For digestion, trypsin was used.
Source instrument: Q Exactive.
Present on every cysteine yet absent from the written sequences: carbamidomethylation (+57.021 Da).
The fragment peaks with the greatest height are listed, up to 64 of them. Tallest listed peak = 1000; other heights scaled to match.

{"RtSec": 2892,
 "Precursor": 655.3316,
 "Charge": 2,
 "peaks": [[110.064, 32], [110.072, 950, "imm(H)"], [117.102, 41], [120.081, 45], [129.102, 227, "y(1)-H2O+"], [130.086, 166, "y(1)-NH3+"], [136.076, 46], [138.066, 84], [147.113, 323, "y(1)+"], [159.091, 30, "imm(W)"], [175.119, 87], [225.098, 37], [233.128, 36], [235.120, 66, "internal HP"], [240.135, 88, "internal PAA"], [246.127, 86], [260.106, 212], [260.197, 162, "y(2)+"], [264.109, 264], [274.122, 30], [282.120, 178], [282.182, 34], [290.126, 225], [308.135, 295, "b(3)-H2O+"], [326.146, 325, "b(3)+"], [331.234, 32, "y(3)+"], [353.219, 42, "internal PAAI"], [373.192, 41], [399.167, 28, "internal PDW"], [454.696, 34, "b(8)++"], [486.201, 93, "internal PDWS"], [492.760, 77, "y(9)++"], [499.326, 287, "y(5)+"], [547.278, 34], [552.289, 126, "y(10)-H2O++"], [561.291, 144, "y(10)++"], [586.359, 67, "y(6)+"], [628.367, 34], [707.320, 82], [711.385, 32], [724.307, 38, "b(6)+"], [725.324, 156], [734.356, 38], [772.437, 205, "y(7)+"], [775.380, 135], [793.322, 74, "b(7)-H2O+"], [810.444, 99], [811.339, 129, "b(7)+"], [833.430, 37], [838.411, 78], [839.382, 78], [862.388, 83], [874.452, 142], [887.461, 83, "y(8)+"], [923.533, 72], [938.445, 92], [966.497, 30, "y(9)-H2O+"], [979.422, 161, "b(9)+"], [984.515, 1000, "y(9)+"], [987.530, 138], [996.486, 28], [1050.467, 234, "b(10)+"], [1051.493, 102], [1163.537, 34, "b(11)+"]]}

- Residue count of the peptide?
  Residues: 12.

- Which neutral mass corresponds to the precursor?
  1308.649 Da = 2 × (m/z − 1.00728).

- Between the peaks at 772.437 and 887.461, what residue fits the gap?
  For a gap of 115.024, the match is aspartate (D), with residue mass 115.027.

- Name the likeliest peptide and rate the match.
  STHPDWSPAAIK
Posterior probability: 0.99
Close rivals: -

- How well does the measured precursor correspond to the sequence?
  The m/z calculates to 655.3304, so the error is +1.8 ppm.

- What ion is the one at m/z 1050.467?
  At m/z 1050.467 the ion is b(10)+, which denotes the first 10 residues (STHPDWSPAA), charge 1+.